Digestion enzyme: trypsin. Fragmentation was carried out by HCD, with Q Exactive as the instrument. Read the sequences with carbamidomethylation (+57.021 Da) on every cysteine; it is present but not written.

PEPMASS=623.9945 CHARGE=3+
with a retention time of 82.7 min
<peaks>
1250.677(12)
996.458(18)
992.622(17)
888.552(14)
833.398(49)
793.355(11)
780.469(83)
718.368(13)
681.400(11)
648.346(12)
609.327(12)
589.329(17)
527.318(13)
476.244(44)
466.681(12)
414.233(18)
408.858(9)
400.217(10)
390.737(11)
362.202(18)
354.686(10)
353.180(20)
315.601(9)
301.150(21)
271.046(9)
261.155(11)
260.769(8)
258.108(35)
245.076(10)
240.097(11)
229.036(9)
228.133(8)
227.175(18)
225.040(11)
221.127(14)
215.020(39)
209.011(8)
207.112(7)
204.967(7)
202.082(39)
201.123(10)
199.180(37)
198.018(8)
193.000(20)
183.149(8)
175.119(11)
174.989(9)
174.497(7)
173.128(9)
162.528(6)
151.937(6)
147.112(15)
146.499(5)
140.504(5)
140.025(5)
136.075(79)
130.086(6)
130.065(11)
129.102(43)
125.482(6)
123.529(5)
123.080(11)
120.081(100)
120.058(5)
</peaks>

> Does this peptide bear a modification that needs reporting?
No modifications to list.

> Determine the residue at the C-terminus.
The residue is lysine (K).

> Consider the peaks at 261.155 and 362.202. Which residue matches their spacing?
Spacing 101.047 -> threonine (T), residue mass 101.048.

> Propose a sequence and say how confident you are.
IISNVVTFYDEINTNK (near certain)

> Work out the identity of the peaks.
147.112  y1 +K
261.155  y2 +N
362.202  y3 +T
476.244  y4 +N
589.329  y5 +I
718.368  y6 +E
833.398  y7 +D
996.458  y8 +Y
227.175  b2 +II
527.318  b5 +SNV
129.102  y1-H2O
130.086  y1-NH3
199.180  a2
301.150  int. SNV
400.217  int. SNVV
414.233  int. ISNV
120.081  F immonium
136.075  Y immonium

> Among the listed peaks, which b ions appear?
b2 and b5.

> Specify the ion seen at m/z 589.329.
mz=589.329; ion=y5; description=the last 5 residues (INTNK), charge 1+

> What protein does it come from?
Transcriptional repressor OPI1 (OPI1, P21957), residues 63 to 78.